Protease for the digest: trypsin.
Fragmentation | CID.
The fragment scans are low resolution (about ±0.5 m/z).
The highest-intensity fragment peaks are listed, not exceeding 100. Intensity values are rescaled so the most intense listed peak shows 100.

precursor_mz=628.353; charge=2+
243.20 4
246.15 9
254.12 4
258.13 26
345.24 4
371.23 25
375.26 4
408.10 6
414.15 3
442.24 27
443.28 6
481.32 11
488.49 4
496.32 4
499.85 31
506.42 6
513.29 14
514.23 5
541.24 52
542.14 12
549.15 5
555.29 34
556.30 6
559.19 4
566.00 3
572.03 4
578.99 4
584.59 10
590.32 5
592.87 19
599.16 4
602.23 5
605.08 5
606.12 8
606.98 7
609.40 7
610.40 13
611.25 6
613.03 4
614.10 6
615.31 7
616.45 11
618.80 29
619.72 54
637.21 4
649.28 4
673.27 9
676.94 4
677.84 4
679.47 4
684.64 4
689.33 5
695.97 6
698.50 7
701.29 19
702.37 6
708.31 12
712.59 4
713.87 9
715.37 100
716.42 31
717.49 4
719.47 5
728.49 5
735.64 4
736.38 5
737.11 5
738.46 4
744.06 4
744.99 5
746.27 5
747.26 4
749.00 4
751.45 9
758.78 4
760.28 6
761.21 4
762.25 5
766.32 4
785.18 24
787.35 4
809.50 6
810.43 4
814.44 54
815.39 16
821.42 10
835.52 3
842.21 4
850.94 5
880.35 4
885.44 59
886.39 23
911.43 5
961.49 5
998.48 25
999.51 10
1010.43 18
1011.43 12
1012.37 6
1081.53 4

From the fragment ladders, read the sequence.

Precursor: m/z 628.353; charge: 2+; neutral mass: 1254.691 Da.

For the y series, read from the C-terminus and start from water plus a proton (19.018):
y2 246.15: +227.13 = a gap consistent with A + R, or K/Q + V, or L/I + N
y3 345.24: +99.09 = V
y5 555.29: +210.05 = a gap consistent with L/I + P
y6 715.37: +160.08 = C(+57.02)
y7 814.44: +99.07 = V
y8 885.44: +71.00 = A
y9 998.48: +113.04 = L/I
Interval from the last y ion to the full peptide (MH+): 257.22 = a gap consistent with A + W, or C(+57.02) + P, or E + K/Q, or R + T

Take a proton (1.007) as the start and read the b series from the N-terminus:
b2 258.13: +257.12 = a gap consistent with A + W, or C(+57.02) + P, or E + K/Q, or R + T
b3 371.23: +113.10 = L/I
b4 442.24: +71.01 = A
b5 541.24: +99.00 = V
b6 701.29: +160.05 = C(+57.02)
b8 911.43: +210.14 = a gap consistent with L/I + P
b9 1010.43: +99.00 = V
b10 1081.53: +71.10 = A
From the last b ion to the whole peptide (MH+, less water): 156.16 = R

Sequence with mass gaps: <257.12>LAVC(cam)<210.14>VAR. Read L as L or I.

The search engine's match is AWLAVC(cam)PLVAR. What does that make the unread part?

257.12: AW, 257.116 by calculation
210.14: PL, 210.137 by calculation
Calculated mass 1254.691 Da; observed 1254.691 Da.

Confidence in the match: firm, 99%
Annotated peaks: 246.15 [y2] | 345.24 [y3] | 555.29 [y5] | 715.37 [y6] | 814.44 [y7] | 885.44 [y8] | 998.48 [y9] | 499.85 [y9 2+] | 592.87 [y10 2+] | 258.13 [b2] | 371.23 [b3] | 442.24 [b4] | 541.24 [b5] | 701.29 [b6] | 911.43 [b8] | 1010.43 [b9] | 1081.53 [b10] | 513.29 [a5] | 673.27 [a6] | 619.72 [p-H2O 2+] | 542.14 [b5 isotope] | 556.30 [y5 isotope] | 702.37 [b6 isotope] | 716.42 [y6 isotope] | 815.39 [y7 isotope] | 886.39 [y8 isotope] | 999.51 [y9 isotope] | 1011.43 [b9 isotope]